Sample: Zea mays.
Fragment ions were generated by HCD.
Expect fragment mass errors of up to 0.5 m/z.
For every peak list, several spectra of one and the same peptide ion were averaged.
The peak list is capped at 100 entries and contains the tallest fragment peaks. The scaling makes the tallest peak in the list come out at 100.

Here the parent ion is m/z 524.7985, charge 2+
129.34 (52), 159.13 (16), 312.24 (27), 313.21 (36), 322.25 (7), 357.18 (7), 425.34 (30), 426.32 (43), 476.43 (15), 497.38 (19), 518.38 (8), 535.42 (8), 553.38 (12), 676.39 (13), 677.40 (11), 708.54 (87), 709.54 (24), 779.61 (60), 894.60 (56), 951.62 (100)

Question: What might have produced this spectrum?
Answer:
1. PGDAIVALHR [near certain]

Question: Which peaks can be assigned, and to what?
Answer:
  312.24 y2+
  425.34 y3+
  708.54 y6+
  779.61 y7+
  894.60 y8+
  951.62 y9+
  476.43 y9++
  553.38 b6+
  535.42 b6-H2O+
  313.21 a4+
  709.54 y6+ 13C

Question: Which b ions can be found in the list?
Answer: b6.

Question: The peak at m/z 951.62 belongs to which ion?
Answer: The annotation at m/z 951.62 is y9+, which stands for the last 9 residues (GDAIVALHR), charge 1+.

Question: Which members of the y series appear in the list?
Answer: y2, y3, y6, y7, y8 and y9.

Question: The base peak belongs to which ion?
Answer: That's y9+ at m/z 951.62, in other words the last 9 residues (GDAIVALHR), charge 1+.